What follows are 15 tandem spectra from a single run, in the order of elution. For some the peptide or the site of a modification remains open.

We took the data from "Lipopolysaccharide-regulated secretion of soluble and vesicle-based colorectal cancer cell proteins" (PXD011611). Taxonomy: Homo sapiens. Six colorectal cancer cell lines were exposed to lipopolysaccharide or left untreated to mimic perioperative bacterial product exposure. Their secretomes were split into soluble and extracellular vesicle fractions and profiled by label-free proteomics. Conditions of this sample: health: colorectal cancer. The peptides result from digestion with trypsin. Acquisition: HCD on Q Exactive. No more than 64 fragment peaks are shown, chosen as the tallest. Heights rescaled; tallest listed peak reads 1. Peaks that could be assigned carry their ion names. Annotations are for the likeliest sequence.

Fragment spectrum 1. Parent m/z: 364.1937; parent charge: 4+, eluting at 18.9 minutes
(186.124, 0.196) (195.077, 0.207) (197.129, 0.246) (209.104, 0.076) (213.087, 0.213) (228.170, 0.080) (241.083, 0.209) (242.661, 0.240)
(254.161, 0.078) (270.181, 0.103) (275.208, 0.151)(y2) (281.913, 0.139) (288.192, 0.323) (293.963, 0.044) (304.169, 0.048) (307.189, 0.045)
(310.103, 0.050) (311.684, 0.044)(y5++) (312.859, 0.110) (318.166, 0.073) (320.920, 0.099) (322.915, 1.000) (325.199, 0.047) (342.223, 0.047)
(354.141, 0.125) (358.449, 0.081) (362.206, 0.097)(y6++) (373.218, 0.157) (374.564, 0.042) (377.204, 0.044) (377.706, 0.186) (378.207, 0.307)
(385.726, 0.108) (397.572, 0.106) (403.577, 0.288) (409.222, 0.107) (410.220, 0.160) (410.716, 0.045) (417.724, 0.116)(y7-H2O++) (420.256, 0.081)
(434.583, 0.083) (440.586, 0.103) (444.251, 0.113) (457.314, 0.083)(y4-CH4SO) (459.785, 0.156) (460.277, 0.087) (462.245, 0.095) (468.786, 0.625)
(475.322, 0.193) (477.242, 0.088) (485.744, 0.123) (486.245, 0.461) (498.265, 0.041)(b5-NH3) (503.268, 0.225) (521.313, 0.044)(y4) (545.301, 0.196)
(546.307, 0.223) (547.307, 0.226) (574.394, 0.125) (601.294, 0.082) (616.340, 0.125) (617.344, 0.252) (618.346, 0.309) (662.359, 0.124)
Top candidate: AKLDSSETTM[+15.9949]VKK
Certainty: 90%
Calculated mass: 1452.7494 Da; Bonds covered: 4 of 12; From protein: SUMO-activating enzyme subunit 1 (SAE1, Q9UBE0); Species: Homo sapiens; Residues the ladder does not order: A1-E7, M10-V11

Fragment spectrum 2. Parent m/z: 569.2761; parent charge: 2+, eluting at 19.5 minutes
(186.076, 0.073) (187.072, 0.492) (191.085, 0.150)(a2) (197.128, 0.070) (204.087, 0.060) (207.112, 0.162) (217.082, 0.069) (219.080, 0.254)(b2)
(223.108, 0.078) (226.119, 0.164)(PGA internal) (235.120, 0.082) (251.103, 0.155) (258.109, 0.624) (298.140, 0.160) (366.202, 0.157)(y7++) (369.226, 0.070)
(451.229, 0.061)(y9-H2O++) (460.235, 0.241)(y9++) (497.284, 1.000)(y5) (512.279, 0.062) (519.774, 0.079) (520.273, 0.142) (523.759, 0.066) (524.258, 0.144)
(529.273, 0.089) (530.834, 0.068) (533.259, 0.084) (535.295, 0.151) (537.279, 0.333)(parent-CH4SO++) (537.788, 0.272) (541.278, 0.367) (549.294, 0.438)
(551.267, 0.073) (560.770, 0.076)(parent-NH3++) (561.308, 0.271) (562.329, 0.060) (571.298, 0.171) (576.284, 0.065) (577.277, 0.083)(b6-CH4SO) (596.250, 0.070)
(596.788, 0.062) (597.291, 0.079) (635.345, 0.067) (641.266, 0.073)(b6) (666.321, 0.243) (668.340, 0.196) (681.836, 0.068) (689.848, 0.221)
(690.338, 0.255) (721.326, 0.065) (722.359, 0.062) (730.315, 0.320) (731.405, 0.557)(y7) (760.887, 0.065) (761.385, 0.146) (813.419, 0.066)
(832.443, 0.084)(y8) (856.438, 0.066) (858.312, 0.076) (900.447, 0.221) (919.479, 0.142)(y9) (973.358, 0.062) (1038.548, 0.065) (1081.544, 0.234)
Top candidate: M[+15.9949]ASTPHPPGAR
Certainty: 90%
Calculated mass: 1136.5397 Da; Bonds covered: 4 of 10; From protein: Glutaminyl-peptide cyclotransferase (QPCT, Q16769); Species: Homo sapiens; Residues the ladder does not order: M1-A2, P5-H6, P7-R11

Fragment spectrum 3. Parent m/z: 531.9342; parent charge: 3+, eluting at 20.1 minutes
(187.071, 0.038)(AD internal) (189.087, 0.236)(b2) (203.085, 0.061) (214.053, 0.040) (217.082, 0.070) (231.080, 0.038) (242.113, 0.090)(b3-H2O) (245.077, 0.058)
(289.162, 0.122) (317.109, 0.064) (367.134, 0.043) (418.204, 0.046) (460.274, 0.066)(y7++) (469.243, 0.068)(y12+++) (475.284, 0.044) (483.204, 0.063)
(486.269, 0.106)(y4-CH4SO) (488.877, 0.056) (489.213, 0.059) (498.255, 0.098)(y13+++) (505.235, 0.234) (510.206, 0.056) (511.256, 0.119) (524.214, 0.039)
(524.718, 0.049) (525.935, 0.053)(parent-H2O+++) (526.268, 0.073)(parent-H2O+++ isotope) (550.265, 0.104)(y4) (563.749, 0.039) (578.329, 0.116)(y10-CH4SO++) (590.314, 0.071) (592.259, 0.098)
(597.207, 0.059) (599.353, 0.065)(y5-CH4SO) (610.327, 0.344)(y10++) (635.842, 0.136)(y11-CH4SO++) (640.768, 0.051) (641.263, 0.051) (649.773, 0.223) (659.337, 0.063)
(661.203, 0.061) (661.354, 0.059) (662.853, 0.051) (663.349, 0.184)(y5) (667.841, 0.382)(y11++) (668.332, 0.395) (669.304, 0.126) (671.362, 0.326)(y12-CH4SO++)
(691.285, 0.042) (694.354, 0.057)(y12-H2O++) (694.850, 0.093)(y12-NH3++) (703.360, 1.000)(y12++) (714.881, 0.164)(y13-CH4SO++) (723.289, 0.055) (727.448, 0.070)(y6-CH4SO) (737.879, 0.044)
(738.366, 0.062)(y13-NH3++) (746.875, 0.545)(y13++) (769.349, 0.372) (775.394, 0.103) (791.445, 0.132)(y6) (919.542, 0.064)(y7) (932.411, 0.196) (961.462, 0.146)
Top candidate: TSADGNEKKIEM[+15.9949]VR
Certainty: 99%
Calculated mass: 1592.7828 Da; Bonds covered: 8 of 13; From protein: 14-3-3 protein gamma (YWHAG, P61981); Species: Homo sapiens; Residues the ladder does not order: G5-E7, E11-R14

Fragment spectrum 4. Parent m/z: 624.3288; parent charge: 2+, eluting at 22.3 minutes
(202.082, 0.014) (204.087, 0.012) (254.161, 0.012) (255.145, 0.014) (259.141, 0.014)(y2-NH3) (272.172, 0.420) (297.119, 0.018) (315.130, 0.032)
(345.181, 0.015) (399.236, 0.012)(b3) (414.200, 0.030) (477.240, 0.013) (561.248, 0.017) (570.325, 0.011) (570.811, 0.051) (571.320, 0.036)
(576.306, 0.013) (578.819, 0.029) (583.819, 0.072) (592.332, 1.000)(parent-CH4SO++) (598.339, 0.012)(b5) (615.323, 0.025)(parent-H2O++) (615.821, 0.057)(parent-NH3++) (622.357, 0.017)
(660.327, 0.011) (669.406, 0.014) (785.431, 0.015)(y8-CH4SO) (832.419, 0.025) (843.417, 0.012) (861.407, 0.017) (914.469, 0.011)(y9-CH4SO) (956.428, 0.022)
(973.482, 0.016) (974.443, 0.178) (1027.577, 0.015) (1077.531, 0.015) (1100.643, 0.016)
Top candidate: RLEAQVGM[+15.9949]ATR
Certainty: 60%

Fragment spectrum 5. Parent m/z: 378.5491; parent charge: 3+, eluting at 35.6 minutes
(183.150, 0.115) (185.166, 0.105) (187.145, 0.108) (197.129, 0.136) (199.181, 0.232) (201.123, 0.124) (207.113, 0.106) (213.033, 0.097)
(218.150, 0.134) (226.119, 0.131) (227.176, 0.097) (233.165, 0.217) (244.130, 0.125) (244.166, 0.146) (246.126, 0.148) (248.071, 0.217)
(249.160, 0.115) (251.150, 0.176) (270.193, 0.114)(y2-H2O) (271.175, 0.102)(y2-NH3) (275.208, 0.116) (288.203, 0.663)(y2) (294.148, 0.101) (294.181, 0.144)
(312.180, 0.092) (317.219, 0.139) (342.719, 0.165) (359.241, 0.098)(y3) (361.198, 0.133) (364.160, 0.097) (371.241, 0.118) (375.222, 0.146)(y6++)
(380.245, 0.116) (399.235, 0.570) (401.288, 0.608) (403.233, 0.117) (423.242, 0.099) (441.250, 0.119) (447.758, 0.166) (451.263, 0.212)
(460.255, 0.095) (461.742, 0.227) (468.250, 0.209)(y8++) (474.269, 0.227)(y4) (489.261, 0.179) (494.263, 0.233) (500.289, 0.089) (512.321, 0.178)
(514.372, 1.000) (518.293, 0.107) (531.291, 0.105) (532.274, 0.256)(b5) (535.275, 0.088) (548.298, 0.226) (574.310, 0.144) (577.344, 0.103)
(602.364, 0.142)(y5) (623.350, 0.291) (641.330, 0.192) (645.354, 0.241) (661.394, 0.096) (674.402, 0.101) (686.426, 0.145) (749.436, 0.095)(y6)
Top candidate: VVGEFKDALR
Certainty: 99%
Calculated mass: 1132.6241 Da; Bonds covered: 6 of 9; From protein: Autophagy-related protein 101 (ATG101, Q9BSB4); Species: Homo sapiens; Residues the ladder does not order: G3-E4, L9-R10

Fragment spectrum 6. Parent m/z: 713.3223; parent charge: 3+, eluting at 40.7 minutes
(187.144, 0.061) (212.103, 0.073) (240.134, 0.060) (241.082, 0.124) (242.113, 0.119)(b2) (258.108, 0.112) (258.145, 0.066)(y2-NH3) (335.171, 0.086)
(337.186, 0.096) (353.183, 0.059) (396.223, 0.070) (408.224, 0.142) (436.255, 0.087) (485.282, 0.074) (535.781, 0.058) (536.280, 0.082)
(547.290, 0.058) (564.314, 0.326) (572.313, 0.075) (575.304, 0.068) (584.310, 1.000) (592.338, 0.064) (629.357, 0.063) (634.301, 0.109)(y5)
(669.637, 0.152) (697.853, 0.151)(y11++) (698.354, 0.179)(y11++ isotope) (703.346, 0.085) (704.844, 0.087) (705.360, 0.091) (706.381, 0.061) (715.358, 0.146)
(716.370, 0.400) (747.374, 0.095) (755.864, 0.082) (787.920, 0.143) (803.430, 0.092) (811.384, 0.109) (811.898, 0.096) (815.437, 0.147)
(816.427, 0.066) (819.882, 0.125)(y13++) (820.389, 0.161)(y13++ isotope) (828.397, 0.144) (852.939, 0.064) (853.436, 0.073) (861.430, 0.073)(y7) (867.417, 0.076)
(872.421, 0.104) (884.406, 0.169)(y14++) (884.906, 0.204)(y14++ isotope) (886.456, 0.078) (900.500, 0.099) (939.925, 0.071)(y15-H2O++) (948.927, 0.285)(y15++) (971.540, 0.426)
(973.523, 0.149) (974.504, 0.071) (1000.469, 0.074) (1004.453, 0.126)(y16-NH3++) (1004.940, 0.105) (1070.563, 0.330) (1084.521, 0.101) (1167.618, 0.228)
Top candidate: [+42.0106]-AQEEEDVRDYNLTEEQK
Certainty: 90%
Calculated mass: 2136.9447 Da; Bonds covered: 6 of 16; From protein: Protein archease (ZBTB8OS, Q8IWT0); Species: Homo sapiens; Residues the ladder does not order: A1-Q2, E5-D6, V7-Y10, N11-L12, T13-K17

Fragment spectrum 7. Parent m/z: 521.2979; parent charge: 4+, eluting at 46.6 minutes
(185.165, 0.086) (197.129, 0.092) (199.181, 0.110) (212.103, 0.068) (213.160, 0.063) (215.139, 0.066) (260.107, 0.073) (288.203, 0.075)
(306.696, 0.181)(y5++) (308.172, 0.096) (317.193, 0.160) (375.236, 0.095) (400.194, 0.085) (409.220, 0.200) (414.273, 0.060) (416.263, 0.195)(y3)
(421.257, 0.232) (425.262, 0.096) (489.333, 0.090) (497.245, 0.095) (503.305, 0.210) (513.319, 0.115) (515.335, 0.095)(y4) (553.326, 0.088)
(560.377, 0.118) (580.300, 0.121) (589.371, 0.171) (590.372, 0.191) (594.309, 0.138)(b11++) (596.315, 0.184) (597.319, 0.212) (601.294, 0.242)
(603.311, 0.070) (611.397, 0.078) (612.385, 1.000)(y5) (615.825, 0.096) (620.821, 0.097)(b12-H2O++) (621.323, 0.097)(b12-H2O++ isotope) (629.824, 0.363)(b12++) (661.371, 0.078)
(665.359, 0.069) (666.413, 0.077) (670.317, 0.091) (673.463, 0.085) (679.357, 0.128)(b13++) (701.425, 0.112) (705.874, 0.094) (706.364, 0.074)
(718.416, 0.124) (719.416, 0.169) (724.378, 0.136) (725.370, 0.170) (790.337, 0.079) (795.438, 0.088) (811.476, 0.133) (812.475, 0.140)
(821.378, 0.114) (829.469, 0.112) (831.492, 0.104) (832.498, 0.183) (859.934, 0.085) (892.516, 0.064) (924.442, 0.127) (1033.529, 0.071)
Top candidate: TTRKEQTADGVAVIPVLQR
Certainty: 90%
Calculated mass: 2081.1593 Da; Bonds covered: 6 of 18; From protein: ADP-sugar pyrophosphatase (NUDT5, Q9UKK9); Species: Homo sapiens; Residues the ladder does not order: T1-V11, L17-R19

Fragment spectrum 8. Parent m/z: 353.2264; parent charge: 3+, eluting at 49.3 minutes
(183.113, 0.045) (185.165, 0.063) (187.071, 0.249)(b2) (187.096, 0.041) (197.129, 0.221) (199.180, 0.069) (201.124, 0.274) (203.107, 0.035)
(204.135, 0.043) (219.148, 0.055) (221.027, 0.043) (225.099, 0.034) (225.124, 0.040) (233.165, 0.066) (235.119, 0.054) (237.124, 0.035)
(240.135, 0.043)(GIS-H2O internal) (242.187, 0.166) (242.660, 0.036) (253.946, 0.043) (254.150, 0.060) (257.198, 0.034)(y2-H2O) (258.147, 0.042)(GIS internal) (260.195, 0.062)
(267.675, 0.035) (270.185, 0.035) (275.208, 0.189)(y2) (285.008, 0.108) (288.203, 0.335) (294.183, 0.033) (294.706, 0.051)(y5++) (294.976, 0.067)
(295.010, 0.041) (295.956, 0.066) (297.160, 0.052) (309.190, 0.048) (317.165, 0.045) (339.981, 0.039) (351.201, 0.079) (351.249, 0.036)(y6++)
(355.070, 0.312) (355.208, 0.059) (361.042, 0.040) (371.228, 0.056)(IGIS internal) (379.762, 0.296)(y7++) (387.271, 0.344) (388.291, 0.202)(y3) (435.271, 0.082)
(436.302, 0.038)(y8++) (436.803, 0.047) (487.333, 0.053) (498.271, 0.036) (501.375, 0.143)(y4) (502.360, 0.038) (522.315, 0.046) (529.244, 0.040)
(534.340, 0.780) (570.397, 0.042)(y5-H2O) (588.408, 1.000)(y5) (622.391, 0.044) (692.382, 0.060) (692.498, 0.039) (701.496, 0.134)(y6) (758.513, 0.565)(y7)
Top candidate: DAIGISLLKK
Certainty: 99%
Calculated mass: 1056.6543 Da; Bonds covered: 7 of 9; From protein: N-acylneuraminate cytidylyltransferase (CMAS, Q8NFW8); Species: Homo sapiens; Residues the ladder does not order: D1-A2

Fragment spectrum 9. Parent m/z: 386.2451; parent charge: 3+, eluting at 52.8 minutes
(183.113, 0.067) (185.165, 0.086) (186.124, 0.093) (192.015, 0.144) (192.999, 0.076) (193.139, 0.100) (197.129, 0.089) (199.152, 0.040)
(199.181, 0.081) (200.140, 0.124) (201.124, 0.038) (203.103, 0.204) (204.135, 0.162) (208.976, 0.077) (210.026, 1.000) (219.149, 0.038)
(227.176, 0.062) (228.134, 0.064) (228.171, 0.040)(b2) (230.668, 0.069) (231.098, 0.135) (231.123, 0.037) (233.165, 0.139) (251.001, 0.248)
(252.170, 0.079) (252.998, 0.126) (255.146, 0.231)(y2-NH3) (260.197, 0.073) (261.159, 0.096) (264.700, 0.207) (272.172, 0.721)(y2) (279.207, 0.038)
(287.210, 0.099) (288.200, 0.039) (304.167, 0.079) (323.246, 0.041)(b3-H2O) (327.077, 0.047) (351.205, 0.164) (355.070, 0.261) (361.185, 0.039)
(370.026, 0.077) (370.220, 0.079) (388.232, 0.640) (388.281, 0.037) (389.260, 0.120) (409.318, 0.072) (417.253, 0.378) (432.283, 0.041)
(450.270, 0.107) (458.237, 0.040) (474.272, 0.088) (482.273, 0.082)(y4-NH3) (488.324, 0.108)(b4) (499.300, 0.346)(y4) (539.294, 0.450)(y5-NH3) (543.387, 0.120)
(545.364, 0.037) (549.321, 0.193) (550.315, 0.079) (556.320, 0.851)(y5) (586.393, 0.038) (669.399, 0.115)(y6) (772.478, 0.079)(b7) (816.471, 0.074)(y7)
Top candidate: VKLFIGNLPR
Certainty: 99%
Calculated mass: 1155.7128 Da; Bonds covered: 7 of 9; Residues the ladder does not order: V1-K2, P9-R10

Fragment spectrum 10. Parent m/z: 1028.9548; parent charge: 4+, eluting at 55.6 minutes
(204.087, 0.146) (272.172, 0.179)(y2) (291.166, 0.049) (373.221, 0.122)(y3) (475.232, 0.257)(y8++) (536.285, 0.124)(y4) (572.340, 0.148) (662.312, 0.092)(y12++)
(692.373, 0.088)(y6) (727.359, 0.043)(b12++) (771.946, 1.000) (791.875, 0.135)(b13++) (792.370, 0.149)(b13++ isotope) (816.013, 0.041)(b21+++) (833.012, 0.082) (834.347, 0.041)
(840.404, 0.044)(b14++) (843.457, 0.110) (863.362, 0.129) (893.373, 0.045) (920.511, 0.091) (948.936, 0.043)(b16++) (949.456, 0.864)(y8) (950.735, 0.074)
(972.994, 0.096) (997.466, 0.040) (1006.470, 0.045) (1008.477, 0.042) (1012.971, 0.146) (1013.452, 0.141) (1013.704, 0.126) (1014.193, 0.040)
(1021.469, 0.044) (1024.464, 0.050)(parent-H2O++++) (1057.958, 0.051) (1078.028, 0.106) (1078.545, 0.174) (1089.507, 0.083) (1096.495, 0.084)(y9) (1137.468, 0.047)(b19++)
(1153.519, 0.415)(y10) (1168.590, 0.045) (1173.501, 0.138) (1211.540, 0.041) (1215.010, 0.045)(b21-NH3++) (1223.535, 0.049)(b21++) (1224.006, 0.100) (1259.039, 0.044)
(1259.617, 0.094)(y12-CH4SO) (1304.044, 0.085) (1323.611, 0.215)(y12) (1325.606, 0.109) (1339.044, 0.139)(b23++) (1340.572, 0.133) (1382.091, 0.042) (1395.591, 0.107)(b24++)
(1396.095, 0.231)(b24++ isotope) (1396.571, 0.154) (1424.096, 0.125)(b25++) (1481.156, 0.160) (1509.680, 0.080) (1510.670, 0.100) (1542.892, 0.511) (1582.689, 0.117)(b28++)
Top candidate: C[+57.0215]RPPVGC[+57.0215]EELVREPGC[+57.0215]GC[+57.0215]C[+57.0215]ATC[+57.0215]ALGLGM[+15.9949]PC[+57.0215]GVYTPR
Certainty: 90%
Calculated mass: 4111.7746 Da; Bonds covered: 16 of 35; From protein: Insulin-like growth factor-binding protein 4 (IGFBP4, P22692); Species: Homo sapiens; Residues the ladder does not order: C1-R12, G15-C16, G17-C19, A20-T21, C22-A23, P29-C30, G31-V32, P35-R36

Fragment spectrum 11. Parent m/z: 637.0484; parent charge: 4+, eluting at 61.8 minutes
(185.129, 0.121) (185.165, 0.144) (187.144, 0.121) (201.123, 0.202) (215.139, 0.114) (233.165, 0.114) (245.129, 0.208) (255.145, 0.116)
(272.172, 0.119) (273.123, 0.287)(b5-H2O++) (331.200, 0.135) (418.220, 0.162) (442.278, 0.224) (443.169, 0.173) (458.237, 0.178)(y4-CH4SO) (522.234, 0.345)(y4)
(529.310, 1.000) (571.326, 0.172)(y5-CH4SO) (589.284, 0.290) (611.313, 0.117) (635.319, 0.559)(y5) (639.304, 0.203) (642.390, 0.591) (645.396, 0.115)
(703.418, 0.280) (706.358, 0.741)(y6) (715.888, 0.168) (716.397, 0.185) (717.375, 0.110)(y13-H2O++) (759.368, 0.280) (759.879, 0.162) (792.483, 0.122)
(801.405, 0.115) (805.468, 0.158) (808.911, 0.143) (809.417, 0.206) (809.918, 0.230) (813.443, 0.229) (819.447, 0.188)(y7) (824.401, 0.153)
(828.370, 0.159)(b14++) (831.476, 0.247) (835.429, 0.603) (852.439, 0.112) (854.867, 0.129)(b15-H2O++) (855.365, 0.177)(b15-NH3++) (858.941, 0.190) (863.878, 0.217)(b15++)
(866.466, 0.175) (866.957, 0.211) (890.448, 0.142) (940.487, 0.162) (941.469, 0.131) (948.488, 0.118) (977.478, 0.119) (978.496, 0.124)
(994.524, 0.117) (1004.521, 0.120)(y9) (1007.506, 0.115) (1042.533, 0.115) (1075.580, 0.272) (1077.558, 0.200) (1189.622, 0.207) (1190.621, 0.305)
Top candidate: EGM[+15.9949]TKEEC[+57.0215]LQFTANALALAM[+15.9949]ER
Certainty: 90%
Calculated mass: 2544.1658 Da; Bonds covered: 6 of 21; From protein: Proteasome subunit beta type-6 (PSMB6, P28072); Species: Homo sapiens; Residues the ladder does not order: E1-A13, A19-R22

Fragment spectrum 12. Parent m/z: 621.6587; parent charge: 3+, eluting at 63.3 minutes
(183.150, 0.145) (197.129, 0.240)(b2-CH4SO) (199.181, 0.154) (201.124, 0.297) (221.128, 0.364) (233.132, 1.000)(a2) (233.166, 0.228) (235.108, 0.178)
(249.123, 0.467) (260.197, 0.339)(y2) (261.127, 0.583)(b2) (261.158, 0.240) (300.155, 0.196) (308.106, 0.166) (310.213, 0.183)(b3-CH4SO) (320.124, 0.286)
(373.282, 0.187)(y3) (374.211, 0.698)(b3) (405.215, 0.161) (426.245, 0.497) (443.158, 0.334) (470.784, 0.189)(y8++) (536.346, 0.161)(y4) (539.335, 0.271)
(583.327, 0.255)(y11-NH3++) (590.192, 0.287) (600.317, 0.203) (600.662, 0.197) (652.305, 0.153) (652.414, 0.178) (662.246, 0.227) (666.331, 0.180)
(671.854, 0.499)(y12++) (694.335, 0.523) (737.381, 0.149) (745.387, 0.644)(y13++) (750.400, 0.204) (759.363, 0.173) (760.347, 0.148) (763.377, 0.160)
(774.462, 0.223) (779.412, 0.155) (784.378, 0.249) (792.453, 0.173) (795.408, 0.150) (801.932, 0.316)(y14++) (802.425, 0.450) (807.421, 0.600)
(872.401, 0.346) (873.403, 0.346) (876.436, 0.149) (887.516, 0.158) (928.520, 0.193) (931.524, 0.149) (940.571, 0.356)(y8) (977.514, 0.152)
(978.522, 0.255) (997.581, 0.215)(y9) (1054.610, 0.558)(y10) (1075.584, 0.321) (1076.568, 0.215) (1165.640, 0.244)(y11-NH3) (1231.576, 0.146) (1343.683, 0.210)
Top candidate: M[+15.9949]LIFC[+57.0215]QGGPGHLYLLK
Certainty: 99%
Calculated mass: 1861.9583 Da; Bonds covered: 9 of 15; From protein: NMDA receptor synaptonuclear signaling and neuronal migration factor (NSMF, Q6X4W1); Species: Homo sapiens; Residues the ladder does not order: M1-L2, C5-Q6, P9-L12, L15-K16

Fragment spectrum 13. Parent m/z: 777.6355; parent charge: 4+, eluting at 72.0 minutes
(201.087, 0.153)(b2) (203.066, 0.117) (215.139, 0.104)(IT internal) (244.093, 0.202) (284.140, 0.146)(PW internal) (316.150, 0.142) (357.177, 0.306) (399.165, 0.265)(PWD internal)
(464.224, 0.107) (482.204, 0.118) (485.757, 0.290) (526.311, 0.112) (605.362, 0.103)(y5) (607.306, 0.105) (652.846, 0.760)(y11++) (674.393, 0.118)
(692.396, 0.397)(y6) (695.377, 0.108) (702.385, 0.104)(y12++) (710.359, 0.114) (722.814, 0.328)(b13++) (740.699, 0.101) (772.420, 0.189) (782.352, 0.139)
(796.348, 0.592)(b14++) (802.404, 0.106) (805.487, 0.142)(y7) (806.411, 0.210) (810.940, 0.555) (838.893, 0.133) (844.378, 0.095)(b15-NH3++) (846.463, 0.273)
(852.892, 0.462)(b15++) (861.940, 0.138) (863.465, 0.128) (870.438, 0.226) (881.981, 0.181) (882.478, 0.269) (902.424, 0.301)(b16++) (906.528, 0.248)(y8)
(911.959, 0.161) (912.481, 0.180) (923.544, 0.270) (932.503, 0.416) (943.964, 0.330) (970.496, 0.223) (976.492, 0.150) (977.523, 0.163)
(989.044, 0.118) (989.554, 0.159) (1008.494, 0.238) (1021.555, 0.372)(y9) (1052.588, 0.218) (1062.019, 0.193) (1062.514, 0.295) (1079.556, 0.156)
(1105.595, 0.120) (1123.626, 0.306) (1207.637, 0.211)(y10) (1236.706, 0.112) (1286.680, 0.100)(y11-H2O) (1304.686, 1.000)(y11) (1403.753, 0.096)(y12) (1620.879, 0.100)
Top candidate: AEGDGKM[+15.9949]HITLC[+57.0215]DFIVPWDTLSTTQKK
Certainty: 90%
Calculated mass: 3106.5104 Da; Bonds covered: 11 of 26; From protein: Metalloproteinase inhibitor 2 (TIMP2, P16035); Species: Homo sapiens; Residues the ladder does not order: A1-E2, G3-D13, T23-K27

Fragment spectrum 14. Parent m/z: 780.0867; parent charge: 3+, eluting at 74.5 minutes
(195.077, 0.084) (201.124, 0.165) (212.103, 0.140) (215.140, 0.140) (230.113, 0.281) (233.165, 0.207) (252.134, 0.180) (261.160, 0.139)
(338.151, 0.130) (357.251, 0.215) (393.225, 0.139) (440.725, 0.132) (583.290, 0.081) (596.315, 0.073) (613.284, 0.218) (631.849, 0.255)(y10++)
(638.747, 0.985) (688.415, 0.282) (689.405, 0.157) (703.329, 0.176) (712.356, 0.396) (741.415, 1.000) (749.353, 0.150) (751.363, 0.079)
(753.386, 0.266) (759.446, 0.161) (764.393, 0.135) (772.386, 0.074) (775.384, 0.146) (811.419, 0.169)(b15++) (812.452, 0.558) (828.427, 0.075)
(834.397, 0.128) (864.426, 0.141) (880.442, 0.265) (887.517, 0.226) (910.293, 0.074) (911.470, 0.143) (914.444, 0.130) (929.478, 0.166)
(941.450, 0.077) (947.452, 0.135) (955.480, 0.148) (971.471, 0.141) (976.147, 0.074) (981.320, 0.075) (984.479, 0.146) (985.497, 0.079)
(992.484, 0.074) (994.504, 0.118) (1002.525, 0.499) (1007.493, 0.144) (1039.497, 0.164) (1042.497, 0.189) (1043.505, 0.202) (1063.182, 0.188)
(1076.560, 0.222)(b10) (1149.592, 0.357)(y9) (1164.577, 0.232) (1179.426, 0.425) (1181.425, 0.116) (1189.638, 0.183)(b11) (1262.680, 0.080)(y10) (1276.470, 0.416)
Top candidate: M[+15.9949]NGVLIPHTPIAVDFWSLRR
Certainty: 60%

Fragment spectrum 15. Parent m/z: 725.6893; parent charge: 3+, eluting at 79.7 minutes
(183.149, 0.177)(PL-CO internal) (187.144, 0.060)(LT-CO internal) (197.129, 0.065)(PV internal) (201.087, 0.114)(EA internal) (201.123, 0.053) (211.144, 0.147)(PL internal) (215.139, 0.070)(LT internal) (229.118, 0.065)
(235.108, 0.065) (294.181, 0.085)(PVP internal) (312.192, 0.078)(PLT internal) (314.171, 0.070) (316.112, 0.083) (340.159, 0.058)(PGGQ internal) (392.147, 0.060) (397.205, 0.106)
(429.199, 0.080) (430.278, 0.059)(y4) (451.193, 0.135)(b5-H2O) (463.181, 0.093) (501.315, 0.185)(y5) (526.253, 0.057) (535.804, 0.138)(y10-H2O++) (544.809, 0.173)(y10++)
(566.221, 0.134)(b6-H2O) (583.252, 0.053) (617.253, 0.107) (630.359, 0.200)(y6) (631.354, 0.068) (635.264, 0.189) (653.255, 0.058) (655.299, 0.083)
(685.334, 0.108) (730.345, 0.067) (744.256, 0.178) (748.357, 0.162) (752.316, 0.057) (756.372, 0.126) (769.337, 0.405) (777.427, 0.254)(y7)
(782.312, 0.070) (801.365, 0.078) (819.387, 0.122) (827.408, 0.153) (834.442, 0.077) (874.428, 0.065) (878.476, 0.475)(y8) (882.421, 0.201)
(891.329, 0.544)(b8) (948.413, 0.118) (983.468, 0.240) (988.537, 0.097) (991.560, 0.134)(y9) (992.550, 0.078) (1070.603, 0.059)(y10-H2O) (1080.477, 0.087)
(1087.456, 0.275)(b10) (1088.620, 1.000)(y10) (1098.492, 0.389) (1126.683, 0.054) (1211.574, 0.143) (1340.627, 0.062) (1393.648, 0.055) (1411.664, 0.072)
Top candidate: EPGGQDC[+57.0215]FPVPLTFEAALAR
Certainty: 90%
Calculated mass: 2174.0466 Da; Bonds covered: 8 of 19; From protein: Receptor-type tyrosine-protein phosphatase U (PTPRU, Q92729); Species: Homo sapiens; Residues the ladder does not order: E1-F8, P9-V10, A17-R20